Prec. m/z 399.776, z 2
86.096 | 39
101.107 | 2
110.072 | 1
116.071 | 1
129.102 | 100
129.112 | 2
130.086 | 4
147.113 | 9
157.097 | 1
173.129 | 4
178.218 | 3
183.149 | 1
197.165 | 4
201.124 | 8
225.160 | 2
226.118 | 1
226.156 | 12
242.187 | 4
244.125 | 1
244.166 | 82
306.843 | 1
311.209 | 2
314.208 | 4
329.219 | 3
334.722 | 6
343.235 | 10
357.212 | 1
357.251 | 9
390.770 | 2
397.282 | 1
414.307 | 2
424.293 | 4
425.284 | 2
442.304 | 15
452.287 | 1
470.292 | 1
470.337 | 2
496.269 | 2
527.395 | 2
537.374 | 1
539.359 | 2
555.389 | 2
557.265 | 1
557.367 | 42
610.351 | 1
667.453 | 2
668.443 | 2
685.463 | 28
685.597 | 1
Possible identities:
- IKSLLPK | almost certain, 98%
Modified residues: none
Bond coverage: 6 of 6
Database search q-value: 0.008
Measured neutral mass: 797.537 Da
Explained peaks: 147.113 y1 | 244.166 y2 | 357.251 y3 | 470.337 y4 | 557.367 y5 | 685.463 y6 | 343.235 y6(2+) | 242.187 b2 | 329.219 b3 | 442.304 b4 | 555.389 b5 | 129.102 y1-18 | 130.086 y1-17 | 226.156 y2-18 | 539.359 y5-18 | 667.453 y6-18 | 668.443 y6-17 | 334.722 y6-17(2+) | 225.160 b2-17 | 311.209 b3-18 | 424.293 b4-18 | 537.374 b5-18 | 414.307 a4 | 527.395 a5 | 390.770 p-18(2+) | 173.129 int. SL-28 | 201.124 int. SL | 314.208 int. SLL | 86.096 imm. L/I | 101.107 imm. K

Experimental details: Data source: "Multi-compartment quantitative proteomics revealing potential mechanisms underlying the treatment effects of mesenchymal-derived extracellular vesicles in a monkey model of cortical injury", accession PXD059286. The sample derives from Macaca mulatta. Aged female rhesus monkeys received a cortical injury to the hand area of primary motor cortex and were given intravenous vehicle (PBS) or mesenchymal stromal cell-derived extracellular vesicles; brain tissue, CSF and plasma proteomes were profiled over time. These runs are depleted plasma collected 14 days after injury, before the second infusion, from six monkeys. Experimental condition: material: depleted plasma; health: cortical injury of primary motor cortex; time: 14 days after injury (before second infusion). Peptides were produced with trypsin as the protease. Fragmentation by HCD; spectra measured on Orbitrap Fusion Lumos.